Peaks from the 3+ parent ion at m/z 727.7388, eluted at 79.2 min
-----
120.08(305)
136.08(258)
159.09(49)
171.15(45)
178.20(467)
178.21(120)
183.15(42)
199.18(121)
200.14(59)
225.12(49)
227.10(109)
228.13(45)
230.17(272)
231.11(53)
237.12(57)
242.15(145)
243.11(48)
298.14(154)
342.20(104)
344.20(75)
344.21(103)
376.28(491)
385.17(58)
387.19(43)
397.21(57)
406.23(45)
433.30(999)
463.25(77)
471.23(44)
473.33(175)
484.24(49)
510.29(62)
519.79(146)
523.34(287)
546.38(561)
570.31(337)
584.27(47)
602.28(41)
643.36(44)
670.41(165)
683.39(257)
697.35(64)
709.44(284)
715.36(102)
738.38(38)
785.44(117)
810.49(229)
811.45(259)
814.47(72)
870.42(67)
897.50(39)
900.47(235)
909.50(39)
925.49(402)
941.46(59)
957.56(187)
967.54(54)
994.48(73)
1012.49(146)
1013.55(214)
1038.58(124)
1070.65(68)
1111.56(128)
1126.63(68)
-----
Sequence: LQSGELSPEAVLFTYLGK[TMT6plex]
How sure: 0.95
Competing matches: LQSGESLPEAVLFTYLGK[TMT6plex], probability 0.05
The order of two neighbouring residues is in doubt.
Mods: a TMT 6/10/11-plex tag on K18; Formula: C98[13C]4H162N21[15N]O30; Theoretical neutral mass: 2180.1932 Da; Mass error: +0.6 ppm; Share of listed intensity explained: 50%; Backbone bonds with an ion: 11 of 17; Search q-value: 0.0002; Source protein: Fatty-acid amide hydrolase 1 (Faah, O08914); Species: Mus musculus
Fragment assignments for the leading candidate:
120.08 → immonium F
136.08 → immonium Y
225.12 → b2-NH3
227.10 → int(PE)
230.17 → cleaved tag
242.15 → b2
298.14 → int(PEA)
376.28 → y1
385.17 → int(SPEA)
387.19 → int(SGEL)
397.21 → int(PEAV)
433.30 → y2
510.29 → int(PEAVL)
546.38 → y3
697.35 → b7-H2O
709.44 → y4
715.36 → b7
810.49 → y5
941.46 → b9
957.56 → y6
994.48 → b10-H2O
1012.49 → b10
1070.65 → y7
1111.56 → b11

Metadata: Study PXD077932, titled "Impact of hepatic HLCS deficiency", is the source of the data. Species: Mus musculus. Experimental condition: run type: fraction series; material: liver; genotype: Hlcs floxed; time: 24 h fasted; tmt mix: eGFP-injected control and iCre-injected Hlcs liver knockout; fraction: 8. Protease used: trypsin. The measurements used Orbitrap Fusion Lumos as the mass spectrometer and HCD for fragmentation.